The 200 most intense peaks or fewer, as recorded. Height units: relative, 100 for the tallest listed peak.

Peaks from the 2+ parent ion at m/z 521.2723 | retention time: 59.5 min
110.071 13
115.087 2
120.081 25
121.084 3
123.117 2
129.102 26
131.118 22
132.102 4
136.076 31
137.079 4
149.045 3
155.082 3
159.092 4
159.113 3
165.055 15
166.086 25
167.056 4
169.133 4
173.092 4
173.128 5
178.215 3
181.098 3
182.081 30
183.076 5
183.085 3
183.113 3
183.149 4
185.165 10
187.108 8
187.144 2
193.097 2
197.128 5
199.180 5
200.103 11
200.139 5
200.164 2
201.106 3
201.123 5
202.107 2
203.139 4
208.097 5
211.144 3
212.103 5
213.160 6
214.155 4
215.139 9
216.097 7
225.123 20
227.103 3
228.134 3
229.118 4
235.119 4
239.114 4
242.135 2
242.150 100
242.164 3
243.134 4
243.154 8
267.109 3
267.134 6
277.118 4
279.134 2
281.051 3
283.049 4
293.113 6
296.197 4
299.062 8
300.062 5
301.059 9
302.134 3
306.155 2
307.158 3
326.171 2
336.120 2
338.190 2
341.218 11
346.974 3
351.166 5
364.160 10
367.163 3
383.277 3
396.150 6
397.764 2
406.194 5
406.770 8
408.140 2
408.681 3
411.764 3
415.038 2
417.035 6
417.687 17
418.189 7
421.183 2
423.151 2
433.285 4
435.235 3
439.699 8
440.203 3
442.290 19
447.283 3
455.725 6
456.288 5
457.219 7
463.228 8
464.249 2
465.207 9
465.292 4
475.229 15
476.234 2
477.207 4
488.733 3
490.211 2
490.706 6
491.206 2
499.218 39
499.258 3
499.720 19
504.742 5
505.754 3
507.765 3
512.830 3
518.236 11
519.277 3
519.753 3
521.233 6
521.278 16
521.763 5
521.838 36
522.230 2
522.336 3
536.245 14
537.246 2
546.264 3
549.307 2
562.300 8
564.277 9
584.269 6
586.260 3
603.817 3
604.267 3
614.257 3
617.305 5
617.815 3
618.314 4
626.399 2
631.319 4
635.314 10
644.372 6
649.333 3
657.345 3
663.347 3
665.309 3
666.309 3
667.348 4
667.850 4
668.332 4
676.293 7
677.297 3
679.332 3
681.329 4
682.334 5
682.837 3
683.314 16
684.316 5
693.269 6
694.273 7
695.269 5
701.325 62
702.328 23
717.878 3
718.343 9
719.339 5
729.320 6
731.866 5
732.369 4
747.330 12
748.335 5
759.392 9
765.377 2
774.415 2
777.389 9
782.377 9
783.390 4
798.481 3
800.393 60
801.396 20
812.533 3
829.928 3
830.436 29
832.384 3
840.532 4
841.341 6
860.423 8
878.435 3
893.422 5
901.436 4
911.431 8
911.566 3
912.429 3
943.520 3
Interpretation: LQVPEHTAF - 0.95
Modified residues: none
Share of listed intensity explained: 34%
Bonds covered: 5 of 8
Source protein: Protocadherin-16 (DCHS1, Q96JQ0)
Fragment annotation:
y1+: 166.09
y4+: 475.23
y5+: 604.27
y6+: 701.33
y6++: 351.17
y7+: 800.39
b2+: 242.15
b3+: 341.22
y4-H2O+: 457.22
y5-H2O+: 586.26
y6-H2O+: 683.31
y7-H2O+: 782.38
y8-NH3+: 911.43
y8-H2O++: 455.73
b2-NH3+: 225.12
b5-H2O+: 549.31
a2+: 214.16
int VPE: 326.17
int PEH: 364.16
int VPEH: 463.23
int PEHT: 465.21
int PEHTA: 536.25
imm(H): 110.07
imm(F): 120.08
imm(F) isotope: 121.08
b2+ isotope: 243.15
y4+ isotope: 476.23
int PEHTA isotope: 537.25
y6-H2O+ isotope: 684.32
y6+ isotope: 702.33
y7+ isotope: 801.40
y8-NH3+ isotope: 912.43

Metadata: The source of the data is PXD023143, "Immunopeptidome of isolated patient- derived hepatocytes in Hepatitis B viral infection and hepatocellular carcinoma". The sample material stems from Homo sapiens. Recorded for this sample: extract: HLA-I bound peptides (immunoprecipitation). Take into account that no protease digestion was applied to these peptides. Mass spectrometer: Orbitrap Fusion Lumos. Fragmentation method: HCD.